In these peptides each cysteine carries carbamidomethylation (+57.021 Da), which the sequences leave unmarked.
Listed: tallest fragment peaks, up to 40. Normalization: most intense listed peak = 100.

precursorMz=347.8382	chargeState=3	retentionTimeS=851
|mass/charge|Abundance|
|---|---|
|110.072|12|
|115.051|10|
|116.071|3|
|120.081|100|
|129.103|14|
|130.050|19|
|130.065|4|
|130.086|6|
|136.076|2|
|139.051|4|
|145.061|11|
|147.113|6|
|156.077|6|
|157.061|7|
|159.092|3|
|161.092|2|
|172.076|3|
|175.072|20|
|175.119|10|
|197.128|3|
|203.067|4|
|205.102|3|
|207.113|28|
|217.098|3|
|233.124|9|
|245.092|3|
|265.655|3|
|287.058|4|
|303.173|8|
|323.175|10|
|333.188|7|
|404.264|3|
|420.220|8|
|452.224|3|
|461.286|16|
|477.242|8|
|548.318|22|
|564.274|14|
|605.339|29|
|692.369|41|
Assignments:
147.113: y1+
404.264: y3+
461.286: y4+
548.318: y5+
605.339: y6+
303.173: y6++
692.369: y7+
420.220: y8++
203.067: b2+
129.103: y1-H2O+
130.086: y1-NH3+
265.655: y5-H2O++
175.072: a2+
145.061: int SG
120.081: immonium F
Interpretation: DSFSGSGTRK
Chance of being right: 99%
Formula: C42H68N14O17
Mass error: +3.9 ppm
Backbone bonds with an ion: 7 of 9
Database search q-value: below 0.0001
Observed mass: 1040.493 Da

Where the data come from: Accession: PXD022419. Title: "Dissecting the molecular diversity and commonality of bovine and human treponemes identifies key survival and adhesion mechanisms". The sample: material: cell pellet. For digestion, trypsin was used. Measurements were performed with Q Exactive as the instrument.